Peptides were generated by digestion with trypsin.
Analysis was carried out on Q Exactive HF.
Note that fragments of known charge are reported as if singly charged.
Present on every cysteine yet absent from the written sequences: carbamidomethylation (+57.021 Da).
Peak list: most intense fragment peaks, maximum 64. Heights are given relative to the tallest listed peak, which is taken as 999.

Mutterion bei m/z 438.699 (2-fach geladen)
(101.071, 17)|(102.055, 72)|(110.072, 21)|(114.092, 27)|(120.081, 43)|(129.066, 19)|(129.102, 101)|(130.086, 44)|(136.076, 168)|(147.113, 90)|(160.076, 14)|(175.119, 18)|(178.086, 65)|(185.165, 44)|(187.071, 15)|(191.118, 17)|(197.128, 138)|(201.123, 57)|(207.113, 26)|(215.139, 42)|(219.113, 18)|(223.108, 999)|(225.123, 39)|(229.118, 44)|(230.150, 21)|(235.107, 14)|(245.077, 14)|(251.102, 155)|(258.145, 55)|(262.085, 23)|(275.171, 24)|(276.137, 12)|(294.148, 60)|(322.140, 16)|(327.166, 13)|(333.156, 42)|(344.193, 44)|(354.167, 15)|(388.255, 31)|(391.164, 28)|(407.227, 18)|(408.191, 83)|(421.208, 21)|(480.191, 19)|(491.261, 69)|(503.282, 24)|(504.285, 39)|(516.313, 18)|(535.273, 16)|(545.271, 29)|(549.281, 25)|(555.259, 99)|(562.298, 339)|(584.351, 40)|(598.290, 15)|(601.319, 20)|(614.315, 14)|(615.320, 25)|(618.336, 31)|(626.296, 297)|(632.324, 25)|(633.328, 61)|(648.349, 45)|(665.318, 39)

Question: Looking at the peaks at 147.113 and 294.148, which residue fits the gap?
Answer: The peaks are 147.035 apart, matching methionine (M) with oxidation with residue mass 147.035.

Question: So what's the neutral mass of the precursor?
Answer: From (m/z − 1.00728) × 2 we get 875.383 Da.

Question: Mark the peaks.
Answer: y1 +K 147.113; y2 +M(+15.99) 294.148; y3 +N 408.191; y4 +F 555.259; y5 +A 626.296; b2 +SY 251.102; b3 +A 322.140; y1-H2O 129.102; y1-NH3 130.086; y2-CH4SO 230.150; y2-H2O 276.137; y3-CH4SO 344.193; y3-NH3 391.164; y4-CH4SO 491.261; y5-CH4SO 562.298; a2 223.108; internal AF-CO 191.118; internal YA-CO 207.113; internal AF 219.113; internal YA 235.107; internal NM(+15.99) 262.085; internal AFN 333.156; internal AFNM(+15.99) 480.191; F immonium 120.081; Y immonium 136.076

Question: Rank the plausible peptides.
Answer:
1. SYAFNM(+15.99)K (99%)